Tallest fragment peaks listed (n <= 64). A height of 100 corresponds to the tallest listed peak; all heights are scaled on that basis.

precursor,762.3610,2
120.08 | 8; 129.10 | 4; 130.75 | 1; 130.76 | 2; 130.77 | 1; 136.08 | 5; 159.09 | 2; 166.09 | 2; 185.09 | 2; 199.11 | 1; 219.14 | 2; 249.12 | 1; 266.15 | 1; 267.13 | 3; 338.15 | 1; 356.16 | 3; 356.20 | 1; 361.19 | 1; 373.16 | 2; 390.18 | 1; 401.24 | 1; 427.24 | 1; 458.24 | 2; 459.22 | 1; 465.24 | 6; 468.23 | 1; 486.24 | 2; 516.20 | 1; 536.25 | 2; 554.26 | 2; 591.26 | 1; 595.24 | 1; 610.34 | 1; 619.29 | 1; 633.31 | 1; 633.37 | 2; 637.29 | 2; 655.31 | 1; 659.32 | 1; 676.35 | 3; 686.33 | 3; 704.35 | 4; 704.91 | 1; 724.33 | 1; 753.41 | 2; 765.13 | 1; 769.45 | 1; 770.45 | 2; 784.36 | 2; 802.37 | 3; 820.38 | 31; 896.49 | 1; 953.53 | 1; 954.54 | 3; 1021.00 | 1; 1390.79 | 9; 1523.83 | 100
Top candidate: FAPSMGLPGGGSPTTF
Chance of being right: 90%
Alternatives: none
PTMs: none | Formula: C69H102N16O21S | Intensity explained: 29% | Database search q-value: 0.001 | Protein: mRNA decay activator protein ZFP36L1 (ZFP36L1, Q07352) | Organism: Homo sapiens | Order taken from the database: F1-G6, P8-S12, P13-T14
Fragment annotation: 120.08 (imm. F), 166.09 (y1), 249.12 (y2-18), 267.13 (y2), 356.16 (int(PGGGS)), 373.16 (int(PSMG)), 465.24 (y4), 486.24 (int(PSMGL)), 591.26 (b6), 676.35 (a7), 686.33 (b7-18), 704.35 (b7), 802.37 (y9-18), 820.38 (y9)

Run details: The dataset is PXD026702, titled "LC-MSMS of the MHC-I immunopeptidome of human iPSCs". The sample analysed here came from Homo sapiens. Sample details: strain: Fibro-iPSC; material: cells; treatment: untreated; extract: MHC class I immunoprecipitation (W6/32). Data were acquired on peptides that had not been treated with a protease. Mass spectrometer used: Q Exactive HF.